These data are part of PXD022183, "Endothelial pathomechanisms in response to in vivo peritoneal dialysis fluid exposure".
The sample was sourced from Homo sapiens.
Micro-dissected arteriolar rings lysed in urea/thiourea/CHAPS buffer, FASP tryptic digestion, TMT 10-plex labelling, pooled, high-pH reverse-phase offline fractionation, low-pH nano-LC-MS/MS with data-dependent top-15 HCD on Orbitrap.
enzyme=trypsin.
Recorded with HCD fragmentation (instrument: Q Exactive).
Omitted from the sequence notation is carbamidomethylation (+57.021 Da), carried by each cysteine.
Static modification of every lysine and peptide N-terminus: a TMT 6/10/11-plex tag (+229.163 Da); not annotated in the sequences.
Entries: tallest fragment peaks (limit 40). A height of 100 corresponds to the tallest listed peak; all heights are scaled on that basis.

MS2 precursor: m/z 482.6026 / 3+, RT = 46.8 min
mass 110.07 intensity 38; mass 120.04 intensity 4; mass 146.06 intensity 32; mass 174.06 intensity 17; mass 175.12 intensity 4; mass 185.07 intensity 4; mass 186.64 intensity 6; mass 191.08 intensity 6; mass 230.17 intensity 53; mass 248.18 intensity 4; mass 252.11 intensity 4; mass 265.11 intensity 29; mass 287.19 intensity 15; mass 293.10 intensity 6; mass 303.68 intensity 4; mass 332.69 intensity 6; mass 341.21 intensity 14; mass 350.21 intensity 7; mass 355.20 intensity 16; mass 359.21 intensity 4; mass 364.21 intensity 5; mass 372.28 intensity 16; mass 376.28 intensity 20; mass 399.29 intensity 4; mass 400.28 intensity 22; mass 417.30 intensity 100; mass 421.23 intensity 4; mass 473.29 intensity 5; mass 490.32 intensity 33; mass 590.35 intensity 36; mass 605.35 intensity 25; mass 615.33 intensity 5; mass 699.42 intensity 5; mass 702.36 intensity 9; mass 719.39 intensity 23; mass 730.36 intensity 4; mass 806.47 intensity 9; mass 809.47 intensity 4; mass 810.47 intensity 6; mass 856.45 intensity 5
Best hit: GIW(kyn)HNDNK
Confidence: probable
Elemental formula: C58[13C]8H102N16[15N]2O18 | Calculated monoisotopic mass: 1444.7829 Da | Precursor error: +2.2 ppm | Intensity explained: 54% | Backbone bonds with an ion: 7 of 7 | Neutral mass: 1444.786 Da | Order taken from the database: none
Fragment annotation: 230.17 = cleaved tag, 110.07 = imm. H, 590.35 = b3, 490.32 = y2, 605.35 = y3, 719.39 = y4, 400.28 = b2, 376.28 = y1, 355.20 = b4-H2O^2+, 372.28 = a2, 287.19 = b1, 702.36 = y4-NH3, 364.21 = b4^2+, 473.29 = y2-NH3, 856.45 = y5, 252.11 = internal HN, 421.23 = b5^2+